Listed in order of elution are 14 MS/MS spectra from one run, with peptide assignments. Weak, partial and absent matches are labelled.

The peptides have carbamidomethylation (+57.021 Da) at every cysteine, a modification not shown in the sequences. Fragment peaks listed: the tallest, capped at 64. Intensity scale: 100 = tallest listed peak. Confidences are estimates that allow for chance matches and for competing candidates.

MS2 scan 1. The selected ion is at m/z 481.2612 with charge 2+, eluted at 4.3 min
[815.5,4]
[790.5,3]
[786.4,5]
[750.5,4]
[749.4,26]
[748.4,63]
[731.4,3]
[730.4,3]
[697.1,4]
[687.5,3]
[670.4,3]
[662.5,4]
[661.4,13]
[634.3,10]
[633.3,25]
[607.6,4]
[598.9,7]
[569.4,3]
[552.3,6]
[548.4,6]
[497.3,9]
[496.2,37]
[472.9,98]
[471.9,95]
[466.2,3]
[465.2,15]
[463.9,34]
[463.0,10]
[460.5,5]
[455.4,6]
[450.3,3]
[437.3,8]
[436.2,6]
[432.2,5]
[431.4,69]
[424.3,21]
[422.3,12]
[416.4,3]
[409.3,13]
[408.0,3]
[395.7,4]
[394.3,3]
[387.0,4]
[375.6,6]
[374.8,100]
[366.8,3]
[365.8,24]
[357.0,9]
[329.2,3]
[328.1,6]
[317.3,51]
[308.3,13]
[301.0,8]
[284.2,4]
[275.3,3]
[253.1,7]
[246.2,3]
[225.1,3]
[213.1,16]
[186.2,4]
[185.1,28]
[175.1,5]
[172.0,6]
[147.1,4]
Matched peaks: {"y1": 147.1, "y2": 275.3, "y4": 548.4, "y5": 661.4, "y6": 790.5, "y7++": 424.3, "b2": 172.0, "b3": 301.0, "b7": 815.5, "b3-NH3": 284.2, "b6-NH3": 670.4, "p-H2O++": 471.9, "y5 M+1": 662.5}
Plausible peptides:
1. NGELCLKK (0.80)

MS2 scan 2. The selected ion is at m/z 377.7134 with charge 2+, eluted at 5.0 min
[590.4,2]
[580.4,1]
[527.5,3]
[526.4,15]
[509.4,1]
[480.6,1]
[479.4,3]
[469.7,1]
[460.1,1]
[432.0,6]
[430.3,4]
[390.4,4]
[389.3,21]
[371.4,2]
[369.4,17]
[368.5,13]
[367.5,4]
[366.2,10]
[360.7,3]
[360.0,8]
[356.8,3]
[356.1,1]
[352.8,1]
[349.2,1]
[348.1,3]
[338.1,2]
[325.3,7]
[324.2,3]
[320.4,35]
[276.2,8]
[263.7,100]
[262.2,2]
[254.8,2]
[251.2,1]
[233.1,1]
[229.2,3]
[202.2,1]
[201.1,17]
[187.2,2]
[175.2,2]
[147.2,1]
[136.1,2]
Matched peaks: no ion series assigned
Plausible peptides: unidentified

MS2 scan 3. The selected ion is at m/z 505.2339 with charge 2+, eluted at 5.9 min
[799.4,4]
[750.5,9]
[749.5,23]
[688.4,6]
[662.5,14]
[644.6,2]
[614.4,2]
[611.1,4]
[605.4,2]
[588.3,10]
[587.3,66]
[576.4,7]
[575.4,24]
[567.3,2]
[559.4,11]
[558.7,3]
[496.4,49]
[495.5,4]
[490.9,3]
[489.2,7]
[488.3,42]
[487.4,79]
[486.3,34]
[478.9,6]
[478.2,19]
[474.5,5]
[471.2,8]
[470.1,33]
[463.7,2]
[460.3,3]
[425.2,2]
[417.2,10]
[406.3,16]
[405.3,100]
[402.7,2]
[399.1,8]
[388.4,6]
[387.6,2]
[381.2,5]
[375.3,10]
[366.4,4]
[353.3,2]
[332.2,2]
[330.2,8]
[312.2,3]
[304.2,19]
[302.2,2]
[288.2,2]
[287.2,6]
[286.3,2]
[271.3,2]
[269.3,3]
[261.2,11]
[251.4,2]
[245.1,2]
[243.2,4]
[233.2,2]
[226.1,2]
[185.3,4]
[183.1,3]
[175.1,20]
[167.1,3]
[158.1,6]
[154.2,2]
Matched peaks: {"y1": 175.1, "y2": 304.2, "y3": 405.3, "y5": 575.4, "y6": 662.5, "y7": 749.5, "y7++": 375.3, "b2": 261.2, "y1-NH3": 158.1, "y2-H2O": 286.3, "y2-NH3": 287.2, "b2-H2O": 243.2, "b3-H2O": 330.2, "b4-H2O": 417.2, "b6-H2O": 587.3, "b7-H2O": 688.4, "a5": 478.2, "p-H2O++": 496.4, "y3 M+1": 406.3, "y5 M+1": 576.4, "b6-H2O M+1": 588.3, "y7 M+1": 750.5}
Plausible peptides:
1. EMSSAVTER (0.85)
Explained intensity: 58%; Protein's organism: Trypanosoma brucei; Order not fixed by the main ion series: E1-M2, A5-V6

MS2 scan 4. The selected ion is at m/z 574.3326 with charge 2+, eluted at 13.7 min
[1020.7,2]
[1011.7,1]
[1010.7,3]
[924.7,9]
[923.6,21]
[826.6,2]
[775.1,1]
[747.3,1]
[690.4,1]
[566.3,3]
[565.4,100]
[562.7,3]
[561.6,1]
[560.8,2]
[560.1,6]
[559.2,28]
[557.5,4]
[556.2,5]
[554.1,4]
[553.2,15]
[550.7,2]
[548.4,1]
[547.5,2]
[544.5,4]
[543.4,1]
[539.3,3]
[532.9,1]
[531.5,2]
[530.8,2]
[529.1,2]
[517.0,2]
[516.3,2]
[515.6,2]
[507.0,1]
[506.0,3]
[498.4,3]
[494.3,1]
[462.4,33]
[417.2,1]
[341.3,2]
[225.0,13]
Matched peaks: no ion series assigned
Plausible peptides: no peptide assigned

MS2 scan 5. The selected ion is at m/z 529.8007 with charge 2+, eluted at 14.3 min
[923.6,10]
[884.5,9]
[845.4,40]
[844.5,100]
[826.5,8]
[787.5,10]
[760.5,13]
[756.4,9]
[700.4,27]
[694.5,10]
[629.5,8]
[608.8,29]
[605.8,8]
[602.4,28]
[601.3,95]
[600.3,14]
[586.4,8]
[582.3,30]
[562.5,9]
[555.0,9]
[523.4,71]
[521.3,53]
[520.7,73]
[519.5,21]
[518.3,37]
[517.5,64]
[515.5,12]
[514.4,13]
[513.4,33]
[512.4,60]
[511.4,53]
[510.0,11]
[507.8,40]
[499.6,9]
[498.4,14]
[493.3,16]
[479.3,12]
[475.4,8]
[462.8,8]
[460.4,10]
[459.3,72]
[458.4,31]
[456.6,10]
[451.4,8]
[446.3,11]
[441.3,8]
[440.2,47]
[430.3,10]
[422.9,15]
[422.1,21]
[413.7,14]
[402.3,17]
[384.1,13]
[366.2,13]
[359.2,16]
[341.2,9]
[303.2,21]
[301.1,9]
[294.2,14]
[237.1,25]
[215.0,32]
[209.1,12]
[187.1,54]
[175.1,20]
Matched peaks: no ion series assigned
Plausible peptides: no peptide assigned

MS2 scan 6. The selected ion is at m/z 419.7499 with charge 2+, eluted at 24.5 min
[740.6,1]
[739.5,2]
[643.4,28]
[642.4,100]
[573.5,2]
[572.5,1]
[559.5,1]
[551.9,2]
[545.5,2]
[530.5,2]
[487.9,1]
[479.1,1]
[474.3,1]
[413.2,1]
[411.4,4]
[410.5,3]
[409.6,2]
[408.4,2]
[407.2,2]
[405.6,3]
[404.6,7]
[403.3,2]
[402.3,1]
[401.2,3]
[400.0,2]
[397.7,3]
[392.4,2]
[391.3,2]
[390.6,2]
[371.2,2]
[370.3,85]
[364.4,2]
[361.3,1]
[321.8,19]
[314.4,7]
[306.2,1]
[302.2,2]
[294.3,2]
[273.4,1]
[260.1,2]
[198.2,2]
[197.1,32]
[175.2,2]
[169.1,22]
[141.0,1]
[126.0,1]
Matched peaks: {"y4": 545.5, "y5": 642.4, "y5++": 321.8, "y6": 739.5, "y6++": 370.3, "b2": 197.1, "a2": 169.1, "y5 M+1": 643.4, "y6 M+1": 740.6}
Plausible peptides:
1. VPPALWR (0.95)
Explained intensity: 79%; Protein's organism: Trypanosoma brucei; Order not fixed by the main ion series: A4-R7

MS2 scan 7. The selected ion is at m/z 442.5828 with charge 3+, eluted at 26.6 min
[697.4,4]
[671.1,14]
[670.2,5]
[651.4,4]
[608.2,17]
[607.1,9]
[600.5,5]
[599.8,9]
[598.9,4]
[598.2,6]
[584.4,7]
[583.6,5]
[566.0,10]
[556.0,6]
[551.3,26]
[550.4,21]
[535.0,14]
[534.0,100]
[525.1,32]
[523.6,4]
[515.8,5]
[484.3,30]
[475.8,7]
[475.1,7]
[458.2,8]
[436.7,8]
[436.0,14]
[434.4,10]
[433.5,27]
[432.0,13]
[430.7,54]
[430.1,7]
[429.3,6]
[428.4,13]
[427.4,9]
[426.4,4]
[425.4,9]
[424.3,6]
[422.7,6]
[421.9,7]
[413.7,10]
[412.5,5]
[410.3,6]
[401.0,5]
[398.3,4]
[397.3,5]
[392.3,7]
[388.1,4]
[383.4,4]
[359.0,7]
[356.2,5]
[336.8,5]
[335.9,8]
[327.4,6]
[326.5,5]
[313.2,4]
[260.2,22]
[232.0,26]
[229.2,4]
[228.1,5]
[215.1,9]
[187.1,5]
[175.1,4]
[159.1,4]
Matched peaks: {"y1": 175.1, "y9++": 534.0, "b2": 260.2, "a2": 232.0}
Plausible peptides:
1. MKLGLIFNSFR (0.25)

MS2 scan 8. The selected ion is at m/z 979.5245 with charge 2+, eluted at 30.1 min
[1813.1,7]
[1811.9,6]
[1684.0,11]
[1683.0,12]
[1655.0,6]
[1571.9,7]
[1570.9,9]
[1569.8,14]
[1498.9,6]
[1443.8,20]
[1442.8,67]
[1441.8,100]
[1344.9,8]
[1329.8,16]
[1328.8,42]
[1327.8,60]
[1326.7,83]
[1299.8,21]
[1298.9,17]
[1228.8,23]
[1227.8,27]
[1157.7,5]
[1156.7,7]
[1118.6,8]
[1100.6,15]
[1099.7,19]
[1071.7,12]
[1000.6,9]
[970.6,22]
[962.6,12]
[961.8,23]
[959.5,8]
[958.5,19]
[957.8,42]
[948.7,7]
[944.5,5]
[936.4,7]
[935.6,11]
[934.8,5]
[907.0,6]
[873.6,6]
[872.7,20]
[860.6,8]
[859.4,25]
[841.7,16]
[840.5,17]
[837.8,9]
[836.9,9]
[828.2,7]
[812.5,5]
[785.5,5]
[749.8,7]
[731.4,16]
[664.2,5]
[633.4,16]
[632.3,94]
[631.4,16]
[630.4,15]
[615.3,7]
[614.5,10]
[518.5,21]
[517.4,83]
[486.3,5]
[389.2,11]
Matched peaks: {"y3": 389.2, "y5": 517.4, "y6": 631.4, "y10": 957.8, "y13": 1327.8, "y15": 1570.9, "b6": 630.4, "b8": 840.5, "b9": 1000.6, "b10": 1099.7, "b11": 1156.7, "b12": 1227.8, "b13": 1326.7, "y16-NH3": 1655.0, "a8": 812.5, "a10": 1071.7, "b12++ or y6-NH3": 614.5, "y5 M+1": 518.5, "b11 M+1": 1157.7, "b12 M+1": 1228.8, "y13 M+1": 1328.8, "y15 M+1": 1571.9}
Plausible peptides:
1. TLATSRPLCVGAVNGALEK isolated at M+1 (0.90)
Explained intensity: 43%; Order not fixed by the main ion series: T1-T4, S5-R6, P7-L8, G15-A16, L17-K19

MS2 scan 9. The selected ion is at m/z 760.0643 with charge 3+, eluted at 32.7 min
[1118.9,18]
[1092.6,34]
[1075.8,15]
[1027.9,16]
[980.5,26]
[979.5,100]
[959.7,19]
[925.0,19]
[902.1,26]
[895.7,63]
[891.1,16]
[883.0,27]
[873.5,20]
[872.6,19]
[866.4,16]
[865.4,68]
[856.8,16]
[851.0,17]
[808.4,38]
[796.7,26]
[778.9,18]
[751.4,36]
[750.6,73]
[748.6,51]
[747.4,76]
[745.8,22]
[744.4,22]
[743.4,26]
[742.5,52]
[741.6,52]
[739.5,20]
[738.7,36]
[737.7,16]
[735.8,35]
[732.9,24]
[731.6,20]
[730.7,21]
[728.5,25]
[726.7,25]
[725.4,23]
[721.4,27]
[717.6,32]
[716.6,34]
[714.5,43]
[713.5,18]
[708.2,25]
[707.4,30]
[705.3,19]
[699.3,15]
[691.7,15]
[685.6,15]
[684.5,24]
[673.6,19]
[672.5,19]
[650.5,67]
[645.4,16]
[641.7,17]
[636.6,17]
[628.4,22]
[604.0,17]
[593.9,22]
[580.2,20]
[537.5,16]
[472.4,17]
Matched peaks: {"y7": 751.4, "y8": 808.4, "y9": 865.4, "y10": 979.5, "y11": 1092.6, "y21++": 1075.8, "b8": 873.5, "b10++": 537.5, "b11++": 593.9, "b12++": 650.5, "b13++": 707.4, "b14++": 735.8, "b18-H2O++": 891.1, "y9 M+1": 866.4, "y10 M+1": 980.5}
Plausible peptides:
1. KATITKDDTVLLNGGGDVAMMK (0.90)
Explained intensity: 29%; Protein's organism: Trypanosoma brucei; Order not fixed by the main ion series: A2-D8, T9-V10, G16-K22

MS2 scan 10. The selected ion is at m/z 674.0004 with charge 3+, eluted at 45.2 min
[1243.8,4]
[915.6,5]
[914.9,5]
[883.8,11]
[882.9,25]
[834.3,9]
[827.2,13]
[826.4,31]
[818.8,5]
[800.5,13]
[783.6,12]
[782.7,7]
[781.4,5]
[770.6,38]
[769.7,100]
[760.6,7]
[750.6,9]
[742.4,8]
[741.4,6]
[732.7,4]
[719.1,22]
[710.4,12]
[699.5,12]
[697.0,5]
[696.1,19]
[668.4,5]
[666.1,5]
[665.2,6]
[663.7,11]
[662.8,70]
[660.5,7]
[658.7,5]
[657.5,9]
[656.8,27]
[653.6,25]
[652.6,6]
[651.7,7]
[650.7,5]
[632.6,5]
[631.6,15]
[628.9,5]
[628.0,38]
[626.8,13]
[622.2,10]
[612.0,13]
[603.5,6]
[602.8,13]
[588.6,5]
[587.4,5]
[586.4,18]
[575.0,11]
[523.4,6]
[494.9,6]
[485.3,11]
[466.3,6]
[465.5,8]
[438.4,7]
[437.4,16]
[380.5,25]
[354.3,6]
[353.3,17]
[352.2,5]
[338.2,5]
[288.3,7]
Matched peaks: {"y8++": 494.9, "y9++": 575.0, "y11++": 696.1, "y12++": 769.7, "y13++": 826.4, "b3-NH3": 353.3, "y6++ or b6++": 380.5, "b6-NH3 or y6-NH3": 742.4, "b3-NH3 M+1": 354.3}
Plausible peptides:
1. QQLIFELCNDGELRER (0.98)
Explained intensity: 26%; Protein's organism: Trypanosoma brucei; Order not fixed by the main ion series: Q1-L3, E6-L7, N9-R16

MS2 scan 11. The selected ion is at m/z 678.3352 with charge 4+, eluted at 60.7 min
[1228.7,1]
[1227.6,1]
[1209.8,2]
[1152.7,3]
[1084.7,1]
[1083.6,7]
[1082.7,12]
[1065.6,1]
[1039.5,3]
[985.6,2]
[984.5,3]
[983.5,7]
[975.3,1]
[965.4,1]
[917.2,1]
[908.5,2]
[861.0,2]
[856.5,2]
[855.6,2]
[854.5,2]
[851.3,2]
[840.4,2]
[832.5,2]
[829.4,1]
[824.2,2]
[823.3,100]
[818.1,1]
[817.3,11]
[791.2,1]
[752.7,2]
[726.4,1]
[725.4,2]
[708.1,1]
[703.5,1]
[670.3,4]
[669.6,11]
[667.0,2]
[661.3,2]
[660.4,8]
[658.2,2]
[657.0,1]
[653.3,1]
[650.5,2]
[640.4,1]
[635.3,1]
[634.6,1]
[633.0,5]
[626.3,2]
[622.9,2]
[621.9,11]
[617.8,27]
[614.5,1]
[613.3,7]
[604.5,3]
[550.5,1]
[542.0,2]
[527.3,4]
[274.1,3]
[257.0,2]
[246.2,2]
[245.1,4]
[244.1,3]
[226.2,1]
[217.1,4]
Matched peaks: no ion series assigned
Plausible peptides: unidentified

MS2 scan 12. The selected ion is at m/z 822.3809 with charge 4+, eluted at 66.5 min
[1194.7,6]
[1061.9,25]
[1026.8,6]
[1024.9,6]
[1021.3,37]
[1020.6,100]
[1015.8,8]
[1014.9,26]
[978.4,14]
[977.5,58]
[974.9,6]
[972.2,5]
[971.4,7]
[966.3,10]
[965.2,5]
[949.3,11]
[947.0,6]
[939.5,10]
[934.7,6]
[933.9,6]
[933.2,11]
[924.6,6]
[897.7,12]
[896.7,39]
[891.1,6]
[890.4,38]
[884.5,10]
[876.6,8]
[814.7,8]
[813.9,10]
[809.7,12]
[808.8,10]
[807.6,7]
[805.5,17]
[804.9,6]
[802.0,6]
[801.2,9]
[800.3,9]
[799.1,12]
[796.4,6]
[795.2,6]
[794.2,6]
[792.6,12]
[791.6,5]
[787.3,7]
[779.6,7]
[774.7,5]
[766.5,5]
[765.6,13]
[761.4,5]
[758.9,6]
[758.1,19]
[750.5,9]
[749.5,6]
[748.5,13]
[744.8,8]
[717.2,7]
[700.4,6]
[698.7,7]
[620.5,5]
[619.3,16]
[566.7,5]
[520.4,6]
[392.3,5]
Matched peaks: no ion series assigned
Plausible peptides: unidentified

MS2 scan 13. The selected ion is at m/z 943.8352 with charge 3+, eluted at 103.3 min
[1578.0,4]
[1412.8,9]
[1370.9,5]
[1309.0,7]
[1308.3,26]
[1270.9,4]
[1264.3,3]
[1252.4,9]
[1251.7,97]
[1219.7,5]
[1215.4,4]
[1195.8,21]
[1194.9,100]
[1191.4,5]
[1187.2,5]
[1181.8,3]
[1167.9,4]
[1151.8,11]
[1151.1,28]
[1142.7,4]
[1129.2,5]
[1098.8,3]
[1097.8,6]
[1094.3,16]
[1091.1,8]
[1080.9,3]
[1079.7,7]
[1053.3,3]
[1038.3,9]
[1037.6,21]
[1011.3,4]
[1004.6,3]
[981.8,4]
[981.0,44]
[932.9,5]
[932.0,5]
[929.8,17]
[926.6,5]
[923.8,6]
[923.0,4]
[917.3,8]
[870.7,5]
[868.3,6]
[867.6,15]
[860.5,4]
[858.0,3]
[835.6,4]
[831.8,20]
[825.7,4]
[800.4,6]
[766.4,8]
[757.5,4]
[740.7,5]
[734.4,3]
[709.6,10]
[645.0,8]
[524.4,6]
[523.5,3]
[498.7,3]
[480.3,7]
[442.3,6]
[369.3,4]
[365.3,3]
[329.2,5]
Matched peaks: {"y10++": 645.0, "y11++": 709.6, "y13++": 831.8, "y16++": 981.0, "y19++": 1151.1, "y20++": 1194.9, "b3": 329.2, "b4": 442.3, "b7": 757.5, "b10": 1097.8, "b13": 1412.8, "b10-H2O": 1079.7, "b10 M+1": 1098.8}
Plausible peptides:
1. TNIISDLLNLAMIEPFERPLECLK (0.90)
Explained intensity: 37%; Protein's organism: Trypanosoma brucei; Order not fixed by the main ion series: T1-I3, D6-L7, N9-L10, M12-I13, P15-K24

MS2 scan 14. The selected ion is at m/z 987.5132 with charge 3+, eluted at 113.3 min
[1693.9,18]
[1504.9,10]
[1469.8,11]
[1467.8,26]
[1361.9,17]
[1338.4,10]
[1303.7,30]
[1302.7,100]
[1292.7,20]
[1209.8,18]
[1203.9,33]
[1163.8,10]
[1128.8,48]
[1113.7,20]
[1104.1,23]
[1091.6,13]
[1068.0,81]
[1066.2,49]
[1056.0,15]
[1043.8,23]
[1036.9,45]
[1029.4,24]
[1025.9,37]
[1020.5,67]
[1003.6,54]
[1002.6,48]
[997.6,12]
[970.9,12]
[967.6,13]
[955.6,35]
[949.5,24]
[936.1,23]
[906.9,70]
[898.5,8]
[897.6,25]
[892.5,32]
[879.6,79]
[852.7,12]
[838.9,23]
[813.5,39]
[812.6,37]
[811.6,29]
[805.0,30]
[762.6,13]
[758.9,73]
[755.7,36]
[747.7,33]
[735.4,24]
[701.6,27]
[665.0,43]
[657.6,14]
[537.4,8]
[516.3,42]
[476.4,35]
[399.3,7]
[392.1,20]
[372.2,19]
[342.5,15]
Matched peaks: no ion series assigned
Plausible peptides: no peptide assigned

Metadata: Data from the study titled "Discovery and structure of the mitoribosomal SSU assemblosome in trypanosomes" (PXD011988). Sampled organism(s): Trypanosoma brucei brucei TREU927. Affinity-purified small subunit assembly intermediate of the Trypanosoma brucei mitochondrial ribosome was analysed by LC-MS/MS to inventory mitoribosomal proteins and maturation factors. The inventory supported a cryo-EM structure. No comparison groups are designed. Enzyme used for proteolysis: trypsin. The instrument was LTQ Orbitrap Elite. The fragment scans are low resolution (about ±0.5 m/z).